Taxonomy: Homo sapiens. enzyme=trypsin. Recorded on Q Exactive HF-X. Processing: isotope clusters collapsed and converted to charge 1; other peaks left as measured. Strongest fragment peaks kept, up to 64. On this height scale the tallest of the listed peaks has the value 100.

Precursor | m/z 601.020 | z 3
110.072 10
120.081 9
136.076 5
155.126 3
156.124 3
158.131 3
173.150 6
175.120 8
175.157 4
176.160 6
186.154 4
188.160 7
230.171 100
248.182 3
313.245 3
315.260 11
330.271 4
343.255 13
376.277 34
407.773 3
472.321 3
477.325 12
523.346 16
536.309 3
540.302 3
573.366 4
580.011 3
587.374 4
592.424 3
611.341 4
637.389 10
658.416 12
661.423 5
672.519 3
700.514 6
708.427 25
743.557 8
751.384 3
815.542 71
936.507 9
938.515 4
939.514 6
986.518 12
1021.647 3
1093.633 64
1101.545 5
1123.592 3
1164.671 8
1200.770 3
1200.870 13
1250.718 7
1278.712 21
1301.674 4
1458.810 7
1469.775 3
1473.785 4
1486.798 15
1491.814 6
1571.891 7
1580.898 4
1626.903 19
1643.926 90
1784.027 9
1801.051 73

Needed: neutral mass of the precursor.
1800.038 Da, from (m/z − 1.00728) × 3.

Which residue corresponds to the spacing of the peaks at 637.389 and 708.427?
The step is 71.038; alanine (A) has residue mass 71.037 and matches it.

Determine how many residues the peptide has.
The peptide has 9 residues.

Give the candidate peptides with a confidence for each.
1) (+229.16)-IK(+229.16)DYDANFK(+229.16), 0.99

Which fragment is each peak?
230.171 -> tag ion | 1801.051 -> precursor | 815.542 -> b3 | 1093.633 -> b5 | 376.277 -> y1 | 708.427 -> y4 | 1278.712 -> b7 | 523.346 -> y2 | 343.255 -> b1 | 986.518 -> y6 | 315.260 -> a1 | 637.389 -> y3 | 120.081 -> Imm-F | 1164.671 -> b6 | 1458.810 -> y8 | 1250.718 -> a7 | 700.514 -> b2 | 1101.545 -> y7 | 136.076 -> Imm-Y | 751.384 -> internal K(+229.16)DYD | 672.519 -> a2

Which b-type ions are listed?
b1, b2, b3, b5, b6 and b7.

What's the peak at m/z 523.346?
Assignment for m/z 523.346: y2, i.e. the last 2 residues (FK), charge 1+.